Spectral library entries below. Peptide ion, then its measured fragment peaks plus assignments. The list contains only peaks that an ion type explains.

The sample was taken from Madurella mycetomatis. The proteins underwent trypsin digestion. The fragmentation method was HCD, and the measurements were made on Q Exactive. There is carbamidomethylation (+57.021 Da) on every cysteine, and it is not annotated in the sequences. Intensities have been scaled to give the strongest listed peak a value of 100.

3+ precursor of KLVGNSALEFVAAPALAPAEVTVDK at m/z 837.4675
141.102 31 internal AP-CO
147.113 8 y1
169.097 65 internal AP
185.128 9 internal AL
201.123 7 internal VT
215.139 9 internal LE-CO
240.133 23 internal AAP
242.151 10 internal VAA
243.133 10 internal LE
262.139 17 y2
282.181 37 internal PAL
298.140 48 internal PAE
353.219 41 internal APAL
369.174 10 internal APAE
397.208 31 internal PAEV
462.255 32 y4
498.255 10 internal PAEVT
530.292 14 b10^2
561.319 22 y5
670.385 17 b7
761.408 14 y7
783.473 28 b8
858.455 100 y8
895.505 10 b9-NH3
912.515 82 b9
929.498 37 y9
1042.572 30 y10
1059.585 65 b10
1113.608 13 y11
1210.674 42 y12
1211.659 38 b12-H2O
1300.711 16 b13
1301.721 16 b13 isotope
Confidence: confident